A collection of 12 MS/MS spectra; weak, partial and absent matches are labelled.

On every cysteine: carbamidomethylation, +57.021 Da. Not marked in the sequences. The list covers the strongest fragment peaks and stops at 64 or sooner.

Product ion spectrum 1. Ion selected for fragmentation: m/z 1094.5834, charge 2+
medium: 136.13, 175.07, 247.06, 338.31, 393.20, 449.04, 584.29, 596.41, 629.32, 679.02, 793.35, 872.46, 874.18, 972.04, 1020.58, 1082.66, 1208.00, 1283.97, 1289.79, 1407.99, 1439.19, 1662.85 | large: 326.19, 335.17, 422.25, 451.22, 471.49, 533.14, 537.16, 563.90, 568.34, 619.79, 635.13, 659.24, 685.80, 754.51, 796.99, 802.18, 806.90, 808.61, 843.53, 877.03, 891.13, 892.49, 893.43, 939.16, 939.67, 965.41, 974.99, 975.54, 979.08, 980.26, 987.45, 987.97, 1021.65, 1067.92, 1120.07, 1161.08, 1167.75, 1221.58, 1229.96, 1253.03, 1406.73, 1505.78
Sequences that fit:
1. TLPNGTVVGEVTKPETINYR | fairly confident
Matched peaks: y13 (1505.78), y7 (892.49), a8 (754.51), y18^2+ (987.45), y17^2+ (939.16), y12 (1406.73), immonium Y (136.13), y1 (175.07), y2 (338.31), y8 (1020.58), b6 (584.29)

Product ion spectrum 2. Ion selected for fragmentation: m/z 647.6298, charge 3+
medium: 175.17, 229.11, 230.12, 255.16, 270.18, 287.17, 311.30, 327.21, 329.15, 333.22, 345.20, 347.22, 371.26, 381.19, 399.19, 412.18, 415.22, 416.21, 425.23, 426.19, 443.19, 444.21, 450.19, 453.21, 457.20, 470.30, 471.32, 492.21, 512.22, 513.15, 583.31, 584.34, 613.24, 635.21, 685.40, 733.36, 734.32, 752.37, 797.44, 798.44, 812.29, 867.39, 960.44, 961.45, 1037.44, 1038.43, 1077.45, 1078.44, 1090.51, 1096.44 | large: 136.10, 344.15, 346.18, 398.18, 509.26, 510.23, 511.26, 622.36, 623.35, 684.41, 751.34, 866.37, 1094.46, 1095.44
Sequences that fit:
1. GGNDVISGFGGNDELYGNR | confident
Matched peaks: y4 (509.26), y3 (346.18), y5 (622.36), y4 M+1 (510.23), b4 (344.15), y10 (1094.46), y6 (751.34), y13-H2O^2+ (684.41), y5 M+1 (623.35), immonium Y (136.10), y7 (866.37), b11 (961.45), y1 (175.17), a5 or b9-H2O^2+ (415.22), b5-NH3 (426.19), y3-NH3 (329.15), b5 (443.19), y6-H2O (733.36), b3 (229.11), y7 M+1 (867.39), y4-NH3 (492.21), y9 (1037.44), b5-H2O (425.23), b10^2+ (453.21), y4^2+ (255.16), y10-NH3 (1077.45)

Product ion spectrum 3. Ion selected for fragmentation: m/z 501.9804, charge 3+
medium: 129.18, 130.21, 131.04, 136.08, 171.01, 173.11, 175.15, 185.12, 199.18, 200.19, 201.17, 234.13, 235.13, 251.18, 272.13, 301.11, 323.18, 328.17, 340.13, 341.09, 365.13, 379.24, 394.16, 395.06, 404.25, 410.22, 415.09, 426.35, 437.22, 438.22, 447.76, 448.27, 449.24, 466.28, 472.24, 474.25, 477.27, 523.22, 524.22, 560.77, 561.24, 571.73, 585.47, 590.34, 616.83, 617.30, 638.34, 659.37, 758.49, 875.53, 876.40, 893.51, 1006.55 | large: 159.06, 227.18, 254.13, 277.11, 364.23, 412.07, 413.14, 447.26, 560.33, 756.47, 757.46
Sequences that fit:
1. ASLLLIHPVGVGLSK | confident
Matched peaks: y8 (756.47), y9^2+ (447.26), y6 (560.33), b3-H2O (254.13), b2 (159.06), y7 (659.37), y2 (234.13), a2 (131.04), y12^2+ (616.83), y10 (1006.55), y4 (404.25), y9 (893.51), b3 (272.13)

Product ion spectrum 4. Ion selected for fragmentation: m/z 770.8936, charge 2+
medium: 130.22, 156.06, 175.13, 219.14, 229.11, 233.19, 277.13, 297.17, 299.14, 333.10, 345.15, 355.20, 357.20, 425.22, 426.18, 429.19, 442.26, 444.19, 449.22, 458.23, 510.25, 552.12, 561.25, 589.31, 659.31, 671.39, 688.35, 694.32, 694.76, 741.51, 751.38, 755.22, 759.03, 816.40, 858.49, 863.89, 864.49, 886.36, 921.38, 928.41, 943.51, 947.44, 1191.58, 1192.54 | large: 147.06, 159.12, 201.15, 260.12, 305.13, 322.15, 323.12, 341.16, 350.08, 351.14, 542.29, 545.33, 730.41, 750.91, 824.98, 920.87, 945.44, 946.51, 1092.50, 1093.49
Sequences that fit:
1. WYVFSQANGEVLK | confident
Matched peaks: a2 (322.15), b2 (350.08), y10 (1092.50), y9 (945.44), y10 M+1 (1093.49), y2 (260.12), y5 (545.33), b2 M+1 (351.14), y7 (730.41), y3-H2O (341.16), y1 (147.06), y11 (1191.58), y11 M+1 (1192.54), y8 (858.49), b3 (449.22), y6 (659.31), y9-NH3 (928.41)

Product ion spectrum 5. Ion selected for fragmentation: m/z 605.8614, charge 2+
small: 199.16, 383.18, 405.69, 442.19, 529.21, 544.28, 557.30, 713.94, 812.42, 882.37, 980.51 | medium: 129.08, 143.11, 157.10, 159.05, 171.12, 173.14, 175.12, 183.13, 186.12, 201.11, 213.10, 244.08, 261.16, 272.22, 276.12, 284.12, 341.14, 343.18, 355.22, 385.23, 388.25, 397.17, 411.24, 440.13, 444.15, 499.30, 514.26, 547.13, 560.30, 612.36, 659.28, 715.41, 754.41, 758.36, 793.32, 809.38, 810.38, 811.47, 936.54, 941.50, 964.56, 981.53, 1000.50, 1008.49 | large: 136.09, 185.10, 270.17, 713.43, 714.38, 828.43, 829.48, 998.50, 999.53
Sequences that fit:
1. TTAQLTPLIPR | confident
Matched peaks: b7 (713.43), b2-H2O (185.10), y2 (272.22), y1 or a2 (175.12), y1-H2O (157.10)

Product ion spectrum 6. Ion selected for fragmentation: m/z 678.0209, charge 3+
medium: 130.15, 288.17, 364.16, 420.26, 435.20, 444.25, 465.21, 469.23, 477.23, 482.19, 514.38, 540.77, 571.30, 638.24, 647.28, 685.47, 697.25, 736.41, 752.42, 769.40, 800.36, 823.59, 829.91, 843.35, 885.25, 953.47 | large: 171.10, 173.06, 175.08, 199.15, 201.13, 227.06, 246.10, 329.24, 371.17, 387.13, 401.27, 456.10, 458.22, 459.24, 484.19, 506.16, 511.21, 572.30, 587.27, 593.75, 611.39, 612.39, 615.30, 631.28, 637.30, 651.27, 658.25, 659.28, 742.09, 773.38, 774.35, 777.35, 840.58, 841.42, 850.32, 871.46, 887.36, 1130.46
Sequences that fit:
1. IDGETALTM(+15.99)MLNDPLLIR | tentative
2. IDGETALTMM(+15.99)LNDPLLIR | tentative
Matched peaks under the best match: y5 (611.39), y1 (175.08), a2 (201.13), b6 (587.27), y7 (840.58), a4 (387.13), y3 (401.27), y2 (288.17), y8^2+ (477.23), y8 (953.47), y4 (514.38)

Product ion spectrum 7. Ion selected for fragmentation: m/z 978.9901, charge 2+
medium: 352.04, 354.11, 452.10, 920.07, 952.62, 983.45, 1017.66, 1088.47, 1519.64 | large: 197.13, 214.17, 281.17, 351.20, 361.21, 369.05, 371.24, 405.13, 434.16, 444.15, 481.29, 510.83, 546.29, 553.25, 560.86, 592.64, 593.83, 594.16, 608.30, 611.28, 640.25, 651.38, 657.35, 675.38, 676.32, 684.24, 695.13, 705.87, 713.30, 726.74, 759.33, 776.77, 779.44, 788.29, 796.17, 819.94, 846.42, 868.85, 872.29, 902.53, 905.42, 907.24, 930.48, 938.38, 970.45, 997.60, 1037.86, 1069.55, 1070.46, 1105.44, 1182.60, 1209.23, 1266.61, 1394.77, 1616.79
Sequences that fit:
1. QLEQEM(+15.99)LSGHIEGQTLK | fairly confident
Matched peaks: y5 (546.29), b5-NH3 (611.28), y10 (1069.55), y11 (1182.60), y3 (361.21), y6 (675.38), y7 (788.29), b3 (371.24), b4-H2O (481.29), y10 M+1 (1070.46), a2 (214.17), y6-H2O (657.35), b3-NH3 (354.11)

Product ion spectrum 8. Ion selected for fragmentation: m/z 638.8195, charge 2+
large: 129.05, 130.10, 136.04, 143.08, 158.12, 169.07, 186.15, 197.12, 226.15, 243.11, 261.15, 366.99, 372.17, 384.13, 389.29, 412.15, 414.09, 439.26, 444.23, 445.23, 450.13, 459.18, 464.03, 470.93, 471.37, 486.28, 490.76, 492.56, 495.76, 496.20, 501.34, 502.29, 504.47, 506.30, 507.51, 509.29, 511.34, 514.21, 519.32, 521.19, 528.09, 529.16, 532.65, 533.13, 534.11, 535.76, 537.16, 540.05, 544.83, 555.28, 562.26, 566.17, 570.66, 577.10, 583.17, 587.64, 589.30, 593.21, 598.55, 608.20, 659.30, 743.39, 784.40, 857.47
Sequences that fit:
1. NAGLNM(+15.99)ASLQNK | confident
Matched peaks: y5 (589.30), y4 (502.29), b3 (243.11), a2 (158.12), b2 (186.15), y2 (261.15), y3 (389.29)

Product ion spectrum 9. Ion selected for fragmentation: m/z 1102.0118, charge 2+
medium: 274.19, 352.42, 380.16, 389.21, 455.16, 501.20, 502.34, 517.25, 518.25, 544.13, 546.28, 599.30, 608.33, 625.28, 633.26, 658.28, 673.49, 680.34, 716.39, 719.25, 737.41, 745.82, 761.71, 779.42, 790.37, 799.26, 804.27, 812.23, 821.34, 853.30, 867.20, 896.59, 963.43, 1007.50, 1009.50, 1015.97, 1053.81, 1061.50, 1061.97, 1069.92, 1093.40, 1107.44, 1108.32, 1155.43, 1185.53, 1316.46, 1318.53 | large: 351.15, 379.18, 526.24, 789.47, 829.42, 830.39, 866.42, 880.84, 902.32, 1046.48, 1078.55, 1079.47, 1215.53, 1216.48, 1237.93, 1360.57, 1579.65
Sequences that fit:
1. (-17.03)-QPAVM(+15.99)VDFTHPDSVYENVR | confident
Matched peaks: y9 (1078.55), y9 M+1 (1079.47), y10 (1215.53), y18^2+ (1046.48), a4 (351.15), b4 (379.18), y10 M+1 (1216.48), b5 (526.24), y7 (866.42), y4 (517.25), y11 (1316.46), b6-NH3 or y10^2+ (608.33), y6 (779.42), y5 (680.34), y9-NH3 (1061.50), y8-H2O (963.43), b4 M+1 (380.16), b6 (625.28), b10-H2O (1107.44), y2 (274.19)

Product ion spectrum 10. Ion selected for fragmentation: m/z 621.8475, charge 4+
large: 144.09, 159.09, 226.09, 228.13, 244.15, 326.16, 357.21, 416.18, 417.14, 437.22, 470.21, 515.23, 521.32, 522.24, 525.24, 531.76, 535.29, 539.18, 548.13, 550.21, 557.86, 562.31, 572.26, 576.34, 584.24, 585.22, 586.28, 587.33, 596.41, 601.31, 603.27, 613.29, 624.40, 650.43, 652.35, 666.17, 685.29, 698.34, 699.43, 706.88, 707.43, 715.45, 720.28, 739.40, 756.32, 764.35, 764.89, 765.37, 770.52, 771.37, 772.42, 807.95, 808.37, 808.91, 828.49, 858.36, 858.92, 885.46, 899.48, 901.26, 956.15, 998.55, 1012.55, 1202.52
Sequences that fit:
1. VTELIAAATSDLVTREDLAVLQR | confident
Matched peaks: y15^2+ (858.36), y3 (416.18), y5 (586.28), y12^2+ (706.88), y13^2+ (764.35), b15^2+ (771.37), y11^2+ (650.43), y14^2+ (808.37), b7 (698.34), y4 (515.23), y19-H2O^2+ (1012.55), y5 M+1 (587.33), y16^3+ (596.41)

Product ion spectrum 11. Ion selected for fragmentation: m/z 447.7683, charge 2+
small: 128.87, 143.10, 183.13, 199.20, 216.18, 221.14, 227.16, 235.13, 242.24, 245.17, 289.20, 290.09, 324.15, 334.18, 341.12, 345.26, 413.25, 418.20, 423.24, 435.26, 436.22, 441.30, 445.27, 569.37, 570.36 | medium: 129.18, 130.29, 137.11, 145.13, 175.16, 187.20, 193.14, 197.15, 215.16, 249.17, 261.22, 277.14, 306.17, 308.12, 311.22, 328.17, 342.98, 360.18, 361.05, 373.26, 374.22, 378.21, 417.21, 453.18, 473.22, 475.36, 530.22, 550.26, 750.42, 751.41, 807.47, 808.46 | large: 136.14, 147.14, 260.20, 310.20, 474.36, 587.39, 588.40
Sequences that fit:
1. SGYLTLLK | confident
Matched peaks: immonium Y (136.14), y5 (587.39), y4 (474.36), y2 (260.20), y1 (147.14), y5 M+1 (588.40), b2 (145.13), y3 (373.26), y4 M+1 (475.36), y6 (750.42), y1-H2O (129.18), y7 (807.47), b3 (308.12), y7 M+1 (808.46), y2-H2O (242.24), y5-H2O (569.37)

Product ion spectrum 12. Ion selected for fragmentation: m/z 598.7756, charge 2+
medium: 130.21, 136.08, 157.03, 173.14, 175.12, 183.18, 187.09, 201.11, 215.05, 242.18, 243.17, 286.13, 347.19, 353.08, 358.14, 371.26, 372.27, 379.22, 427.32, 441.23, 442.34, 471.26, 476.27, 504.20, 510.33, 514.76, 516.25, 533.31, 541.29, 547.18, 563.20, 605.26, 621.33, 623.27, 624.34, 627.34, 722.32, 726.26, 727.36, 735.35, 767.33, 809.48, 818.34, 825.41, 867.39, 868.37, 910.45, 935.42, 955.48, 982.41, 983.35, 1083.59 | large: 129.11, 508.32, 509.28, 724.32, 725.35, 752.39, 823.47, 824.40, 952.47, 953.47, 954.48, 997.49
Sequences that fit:
1. LTDDFEETAR | fairly confident
Matched peaks: y6 (752.39), y8 (982.41), y7 (867.39), b2 (215.05), y5 (605.26), y6-NH3 (735.35), a2 (187.09), y4 (476.27), y8 M+1 (983.35), y1 (175.12), y1-H2O (157.03), y7 M+1 (868.37), y3 (347.19), b4-H2O (427.32), y9 (1083.59)

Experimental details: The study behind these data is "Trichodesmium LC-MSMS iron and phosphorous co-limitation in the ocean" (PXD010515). Taxon: Trichodesmium erythraeum IMS101. Sample conditions: strain: IMS101. The digestion used trypsin. Source instrument: Orbitrap Fusion. Expect fragment mass errors of up to 0.5 m/z.